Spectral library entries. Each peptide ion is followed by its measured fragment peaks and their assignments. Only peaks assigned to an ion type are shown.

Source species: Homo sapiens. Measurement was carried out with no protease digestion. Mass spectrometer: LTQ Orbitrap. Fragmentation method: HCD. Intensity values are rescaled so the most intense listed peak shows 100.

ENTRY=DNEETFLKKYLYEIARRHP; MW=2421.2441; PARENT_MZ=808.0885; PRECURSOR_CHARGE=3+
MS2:
110.07 : 34 = immonium H
116.07 : 17 = y(1)
120.08 : 51 = immonium F
136.08 : 33 = immonium Y
202.08 : 15 = a(2)
212.07 : 16 = b(2)-H2O
213.05 : 26 = b(2)-NH3
216.10 : 7 = internal-NE-CO
221.13 : 13 = internal-TF-CO
230.08 : 100 = b(2)
235.12 : 14 = y(2)-H2O
241.08 : 11 = internal-EE-H2O
242.19 : 14 = internal-LK
244.09 : 10 = internal-NE
249.12 : 13 = internal-TF
253.13 : 12 = y(2)
257.20 : 9 = internal-KK
259.09 : 12 = internal-EE
331.12 : 10 = a(3)
342.09 : 30 = b(3)-NH3
359.12 : 45 = b(3)
375.23 : 10 = y(6)(2+)
471.14 : 8 = b(4)-NH3
488.16 : 12 = b(4)
571.20 : 10 = b(5)-H2O
589.21 : 8 = b(5)
659.35 : 19 = y(10)(2+)
718.27 : 8 = b(6)-H2O
723.40 : 49 = y(11)(2+)
731.73 : 13 = y(17)(3+)
778.94 : 9 = y(12)-NH3(2+)
787.45 : 70 = y(12)(2+)
802.08 : 11 = precursor-H2O(3+)
802.42 : 28 = precursor-NH3(3+)
843.99 : 65 = y(13)(2+)
861.47 : 8 = y(7)-NH3
917.53 : 61 = y(14)(2+)
959.54 : 10 = y(15)-NH3(2+)
968.05 : 94 = y(15)(2+)
1032.57 : 55 = y(16)(2+)
1088.58 : 16 = y(17)-NH3(2+)
1097.09 : 33 = y(17)(2+)
1137.61 : 8 = y(9)-NH3
1300.67 : 9 = y(10)-NH3
Probability: 99%

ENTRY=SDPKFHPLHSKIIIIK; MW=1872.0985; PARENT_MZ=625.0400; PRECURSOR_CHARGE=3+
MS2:
110.07 : 23 = immonium H
120.08 : 9 = immonium F
129.10 : 100 = y(1)-H2O
130.09 : 26 = y(1)-NH3
147.11 : 48 = y(1)
175.07 : 17 = a(2)
203.07 : 17 = b(2)
242.19 : 5 = y(2)-H2O
260.20 : 30 = y(2)
348.20 : 4 = internal-HPL
373.22 : 10 = internal-PKF
373.28 : 9 = y(3)
413.23 : 5 = internal-KFH
442.30 : 4 = internal-SKII
467.31 : 4 = y(8)-H2O(2+)
476.32 : 22 = y(8)(2+)
486.36 : 5 = y(4)
510.28 : 25 = internal-PKFH
525.34 : 5 = y(13)(3+)
557.69 : 84 = y(14)(3+)
563.33 : 4 = internal-PLHSK
575.28 : 7 = b(5)
581.39 : 29 = y(10)(2+)
599.45 : 7 = y(5)
607.34 : 4 = internal-PKFHP
637.83 : 6 = b(11)(2+)
640.92 : 7 = y(11)-H2O(2+)
676.42 : 5 = internal-PLHSKI
684.34 : 5 = a(6)
685.37 : 5 = b(12)-H2O(2+)
694.38 : 5 = b(12)(2+)
712.34 : 19 = b(6)
714.45 : 5 = y(12)-H2O(2+)
720.42 : 12 = internal-PKFHPL
723.45 : 27 = y(12)(2+)
727.54 : 7 = y(6)
750.92 : 9 = b(13)(2+)
787.50 : 19 = y(13)(2+)
807.46 : 6 = b(14)(2+)
814.57 : 21 = y(7)
836.03 : 17 = y(14)(2+)
922.47 : 6 = b(8)
951.63 : 17 = y(8)
1161.77 : 23 = y(10)
Probability: 99%

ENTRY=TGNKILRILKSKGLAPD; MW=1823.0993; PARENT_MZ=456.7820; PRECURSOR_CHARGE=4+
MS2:
131.08 : 14 = a(2)
159.08 : 19 = b(2)
213.09 : 16 = y(2)-H2O
231.10 : 96 = y(2)
273.12 : 4 = b(3)
370.24 : 5 = internal-KGLA
384.19 : 7 = b(4)-NH3
508.33 : 15 = b(14)(3+)
514.29 : 5 = b(5)
532.01 : 100 = b(15)(3+)
712.46 : 6 = y(13)(2+)
1009.65 : 5 = b(9)
Probability: 99%

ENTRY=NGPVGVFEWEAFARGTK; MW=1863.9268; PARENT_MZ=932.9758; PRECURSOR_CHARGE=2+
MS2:
112.09 : 8 = immonium R-NH3
120.08 : 36 = immonium F
129.10 : 66 = y(1)-H2O
159.09 : 15 = immonium W
252.10 : 25 = b(3)-NH3
254.15 : 18 = internal-GPV
269.12 : 37 = b(3)
305.18 : 8 = y(3)
351.17 : 9 = b(4)-NH3
408.19 : 37 = b(5)-NH3
425.21 : 9 = b(5)
507.25 : 13 = b(6)-NH3
679.39 : 13 = y(6)
750.42 : 40 = y(7)
879.47 : 22 = y(8)
923.96 : 7 = precursor-H2O(2+)
924.46 : 15 = precursor-NH3(2+)
1048.51 : 9 = y(9)-NH3
1065.54 : 63 = y(9)
1194.58 : 54 = y(10)
1324.64 : 12 = y(11)-NH3
1341.65 : 100 = y(11)
1440.72 : 21 = y(12)
1480.72 : 11 = y(13)-NH3
1497.74 : 73 = y(13)
1498.75 : 73 = y(13) isotope
1596.82 : 11 = y(14)
Probability: 90%